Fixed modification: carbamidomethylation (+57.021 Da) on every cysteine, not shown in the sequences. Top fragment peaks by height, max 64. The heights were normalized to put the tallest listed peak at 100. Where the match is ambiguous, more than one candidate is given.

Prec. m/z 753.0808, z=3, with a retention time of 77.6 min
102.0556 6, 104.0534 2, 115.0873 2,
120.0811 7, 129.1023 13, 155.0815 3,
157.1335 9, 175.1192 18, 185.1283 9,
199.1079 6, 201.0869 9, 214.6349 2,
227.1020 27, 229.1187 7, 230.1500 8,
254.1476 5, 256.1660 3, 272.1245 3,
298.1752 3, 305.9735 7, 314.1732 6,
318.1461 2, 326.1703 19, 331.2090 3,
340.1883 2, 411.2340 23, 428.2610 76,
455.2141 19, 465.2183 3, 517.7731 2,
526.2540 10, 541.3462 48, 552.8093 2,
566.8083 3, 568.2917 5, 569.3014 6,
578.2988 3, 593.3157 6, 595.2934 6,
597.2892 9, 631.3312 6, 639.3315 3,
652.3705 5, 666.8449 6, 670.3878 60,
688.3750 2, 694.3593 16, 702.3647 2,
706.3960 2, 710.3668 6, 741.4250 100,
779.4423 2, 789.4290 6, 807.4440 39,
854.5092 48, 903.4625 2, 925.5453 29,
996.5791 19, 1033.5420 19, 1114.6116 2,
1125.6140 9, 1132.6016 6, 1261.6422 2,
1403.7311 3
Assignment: TKFSMVLPEVEAALAEIPGVR - secure
PTMs: none | Calculated monoisotopic mass: 2256.2188 Da | Bond coverage: 15 of 20 | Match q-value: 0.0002 | From protein: Isochorismatase domain-containing protein 1 (ISOC1, Q96CN7) | Protein positions: 183-203 | Order not shown by the fragments: T1-K2, F3-M5, P8-E9, G19-V20
What each peak is:
102.0556 6 (imm E), 104.0534 2 (imm M), 115.0873 2 (?),
120.0811 7 (imm F), 129.1023 13 (?), 155.0815 3 (internal PG),
157.1335 9 (internal AL-CO), 175.1192 18 (y1), 185.1283 9 (internal AL),
199.1079 6 (internal PE-CO), 201.0869 9 (internal EA), 214.6349 2 (y4^2),
227.1020 27 (internal PE), 229.1187 7 (internal EV), 230.1500 8 (b2),
254.1476 5 (internal PGV), 256.1660 3 (internal AAL), 272.1245 3 (internal EAA),
298.1752 3 (?), 305.9735 7 (?), 314.1732 6 (internal LAE),
318.1461 2 (internal SMV), 326.1703 19 (internal PEV), 331.2090 3 (y3),
340.1883 2 (internal LPE), 411.2340 23 (y4-NH3), 428.2610 76 (y4),
455.2141 19 (internal PEVE), 465.2183 3 (internal FSMV), 517.7731 2 (?),
526.2540 10 (internal PEVEA), 541.3462 48 (y5), 552.8093 2 (?),
566.8083 3 (b10^2), 568.2917 5 (?), 569.3014 6 (?),
578.2988 3 (?), 593.3157 6 (?), 595.2934 6 (b5),
597.2892 9 (internal PEVEAA), 631.3312 6 (b11^2), 639.3315 3 (?),
652.3705 5 (?), 666.8449 6 (b12^2), 670.3878 60 (y6),
688.3750 2 (?), 694.3593 16 (b6), 702.3647 2 (b13^2),
706.3960 2 (?), 710.3668 6 (?), 741.4250 100 (y7),
779.4423 2 (?), 789.4290 6 (b7-H2O), 807.4440 39 (b7),
854.5092 48 (y8), 903.4625 2 (?), 925.5453 29 (y9),
996.5791 19 (y10), 1033.5420 19 (b9), 1114.6116 2 (?),
1125.6140 9 (?), 1132.6016 6 (b10), 1261.6422 2 (b11),
1403.7311 3 (b13)

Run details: Species sampled: Homo sapiens. The sample: run type: fraction series; material: kidney cortex biopsy, pooled; fraction: gel slice 17. Proteolysis: trypsin. Acquired on Q Exactive HF.